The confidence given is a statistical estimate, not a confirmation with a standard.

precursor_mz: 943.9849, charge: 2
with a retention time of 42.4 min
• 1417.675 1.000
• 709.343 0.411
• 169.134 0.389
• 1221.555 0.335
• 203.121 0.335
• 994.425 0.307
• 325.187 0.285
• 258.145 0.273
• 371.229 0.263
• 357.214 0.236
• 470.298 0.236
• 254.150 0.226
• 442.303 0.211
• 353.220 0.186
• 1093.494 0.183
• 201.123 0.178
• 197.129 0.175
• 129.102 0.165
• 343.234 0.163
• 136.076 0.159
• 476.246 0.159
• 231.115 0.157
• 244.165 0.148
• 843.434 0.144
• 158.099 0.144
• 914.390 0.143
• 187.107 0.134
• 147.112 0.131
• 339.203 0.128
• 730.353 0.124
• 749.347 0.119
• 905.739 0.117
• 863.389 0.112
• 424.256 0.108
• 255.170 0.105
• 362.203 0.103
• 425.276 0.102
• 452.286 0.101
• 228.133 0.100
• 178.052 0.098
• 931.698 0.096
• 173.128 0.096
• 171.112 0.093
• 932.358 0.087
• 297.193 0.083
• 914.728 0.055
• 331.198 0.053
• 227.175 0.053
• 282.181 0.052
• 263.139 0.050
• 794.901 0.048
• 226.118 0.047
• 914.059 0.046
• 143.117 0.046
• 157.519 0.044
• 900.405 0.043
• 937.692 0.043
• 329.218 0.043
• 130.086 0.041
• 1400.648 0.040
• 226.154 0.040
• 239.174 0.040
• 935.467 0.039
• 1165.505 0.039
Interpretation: VSLGLPVGAVMNSADNSGAK - 99%
Formula: C79H135N23O28S
Intensity explained: 73%
Cleavages seen: 11 of 19
Organism: Dictyostelium discoideum
Neutral mass: 1885.955 Da
Ion assignments: 129.102 y1-H2O, 130.086 y1-NH3, 143.117 internal-LG-CO, 147.112 y1, 169.134 internal-PV-CO, 171.112 internal-LG, 187.107 b2, 197.129 internal-PV, 201.123 y2-NH3, 203.121 internal-VM-CO, 228.133 internal-VGA, 231.115 internal-VM, 254.150 internal-PVG, 258.145 y3-NH3, 282.181 b3-H2O, 325.187 internal-PVGA, 329.218 a4, 339.203 b4-H2O, 357.214 b4, 362.203 y4, 371.229 internal-SLGL, 424.256 internal-PVGAV, 442.303 a5, 452.286 b5-H2O, 470.298 b5, 476.246 y5, 709.343 y15^2, 749.347 y8, 863.389 y9, 935.467 precursor-NH3^2, 994.425 y10, 1093.494 y11, 1221.555 y13, 1400.648 y15-NH3, 1417.675 y15

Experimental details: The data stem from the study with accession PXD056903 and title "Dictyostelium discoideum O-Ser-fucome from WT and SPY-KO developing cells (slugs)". The sample originates from Dictyostelium discoideum. The sample: strain: AX3; genotype: wild type; treatment: immunoprecipitation with anti-O-Ser-fucose antibody; extract: anti-FOS immunoprecipitate. Protease: trypsin. Peptides were fragmented with HCD and the spectra were recorded on Q Exactive Plus.